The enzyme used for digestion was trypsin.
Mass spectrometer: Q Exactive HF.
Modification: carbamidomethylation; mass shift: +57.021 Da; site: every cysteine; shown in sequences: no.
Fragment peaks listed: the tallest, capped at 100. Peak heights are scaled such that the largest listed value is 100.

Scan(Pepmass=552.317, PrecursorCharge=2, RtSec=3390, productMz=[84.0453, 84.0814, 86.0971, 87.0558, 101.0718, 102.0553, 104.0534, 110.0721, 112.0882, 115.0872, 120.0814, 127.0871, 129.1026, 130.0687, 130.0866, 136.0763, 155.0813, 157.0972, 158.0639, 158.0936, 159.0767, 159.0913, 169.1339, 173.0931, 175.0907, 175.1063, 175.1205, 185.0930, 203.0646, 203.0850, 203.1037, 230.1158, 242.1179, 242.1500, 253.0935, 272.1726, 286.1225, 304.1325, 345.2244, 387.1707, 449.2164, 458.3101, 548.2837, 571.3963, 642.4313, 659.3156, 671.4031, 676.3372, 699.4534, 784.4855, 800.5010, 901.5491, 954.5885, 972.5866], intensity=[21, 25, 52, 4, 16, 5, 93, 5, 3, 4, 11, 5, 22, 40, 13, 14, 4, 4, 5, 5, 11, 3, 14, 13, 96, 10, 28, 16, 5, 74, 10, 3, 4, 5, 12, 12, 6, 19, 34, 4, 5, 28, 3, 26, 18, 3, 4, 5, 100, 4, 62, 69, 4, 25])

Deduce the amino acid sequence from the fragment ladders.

For the precursor at m/z 552.317 in charge state 2+, the neutral mass is 1102.619 Da.

Series: y; read from: C-terminus; start: water plus a proton (19.018):
y1 175.1205: +156.1027 = R
y3 345.2244: +170.1039 = a mass that would fit A + V, or G + L/I
y4 458.3101: +113.0857 = L/I
y5 571.3963: +113.0862 = L/I
y6 642.4313: +71.0350 = A
y7 699.4534: +57.0221 = G
y8 800.5010: +101.0476 = T
y9 901.5491: +101.0481 = T
y10 972.5866: +71.0375 = A
Difference between MH+ and the last y ion: 131.04 = M

Reading from the N-terminal end, the b series starts at a proton (1.007):
b2 203.0850: +202.0777 = a mass that would fit A + M, or D + S, or T + T
b3 304.1325: +101.0475 = T

So far the sequence reads MATTGALL[170.1039 Da]R, with masses in place of the unread parts. Read L as L or I.

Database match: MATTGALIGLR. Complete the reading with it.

GL accounts for the 170.1039 gap (calc. 170.106).
Whole peptide: calculated 1102.617 Da, measured 1102.619.

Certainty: confident
What each peak is: 175.1205 (y1 +R) | 345.2244 (y3 +GL) | 458.3101 (y4 +I) | 571.3963 (y5 +L) | 642.4313 (y6 +A) | 699.4534 (y7 +G) | 800.5010 (y8 +T) | 901.5491 (y9 +T) | 972.5866 (y10 +A) | 203.0850 (b2 +MA) | 304.1325 (b3 +T) | 158.0936 (y1-17) | 286.1225 (b3-18) | 387.1707 (b4-18) | 175.0907 (a2) | 155.0813 (internal-AT-18) | 159.0767 (internal-TG) | 173.0931 (internal-AT) | 175.1063 (internal-TT-28) | 185.0930 (internal-TT-18) | 203.1037 (internal-TT) | 230.1158 (internal-TGA) | 242.1500 (internal-GAL) | 86.0971 (Imm-L/I) | 104.0534 (Imm-M) | 112.0882 (Imm-R-17)